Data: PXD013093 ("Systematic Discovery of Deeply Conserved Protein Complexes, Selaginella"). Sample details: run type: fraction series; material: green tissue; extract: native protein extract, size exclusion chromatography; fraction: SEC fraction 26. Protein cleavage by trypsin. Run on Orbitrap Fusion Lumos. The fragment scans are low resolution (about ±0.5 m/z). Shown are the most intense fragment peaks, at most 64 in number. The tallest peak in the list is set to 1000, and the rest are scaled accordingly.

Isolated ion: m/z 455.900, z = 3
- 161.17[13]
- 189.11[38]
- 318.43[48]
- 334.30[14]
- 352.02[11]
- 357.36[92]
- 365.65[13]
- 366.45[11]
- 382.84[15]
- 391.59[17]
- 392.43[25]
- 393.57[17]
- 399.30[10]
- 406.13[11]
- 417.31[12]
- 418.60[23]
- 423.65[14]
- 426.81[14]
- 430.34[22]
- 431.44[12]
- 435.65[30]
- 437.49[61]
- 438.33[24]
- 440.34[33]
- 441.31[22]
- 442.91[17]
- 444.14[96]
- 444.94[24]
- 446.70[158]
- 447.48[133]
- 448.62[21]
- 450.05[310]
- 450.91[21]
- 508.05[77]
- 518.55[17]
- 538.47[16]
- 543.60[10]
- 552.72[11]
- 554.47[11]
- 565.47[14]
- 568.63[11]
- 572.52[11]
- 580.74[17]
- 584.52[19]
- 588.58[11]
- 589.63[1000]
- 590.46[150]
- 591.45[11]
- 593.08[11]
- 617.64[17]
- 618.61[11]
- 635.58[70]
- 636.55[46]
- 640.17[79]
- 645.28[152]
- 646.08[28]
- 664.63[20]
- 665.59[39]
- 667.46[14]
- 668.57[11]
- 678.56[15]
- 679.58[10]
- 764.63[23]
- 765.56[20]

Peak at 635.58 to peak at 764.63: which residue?
The two peaks differ by 129.05; this matches glutamate (E), residue mass 129.04.

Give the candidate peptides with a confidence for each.
STYIHEPPFFK
ID confidence: confident, 99%
Alternative assignments: none close

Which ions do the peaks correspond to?
  189.11 b(2)
  318.43 y(5)^2
  357.36 b(6)-H2O^2
  450.05 parent-H2O^3
  508.05 y(8)^2
  589.63 y(9)^2
  635.58 y(5)
  640.17 y(10)^2
  764.63 y(6)

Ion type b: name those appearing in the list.
b2.

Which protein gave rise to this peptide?
Aconitate hydratase (SELMODRAFT_444572, D8SB74), residues 694 to 704; it is shared, with other genes numbering 1.

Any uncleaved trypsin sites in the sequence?
Missed cleavages: none.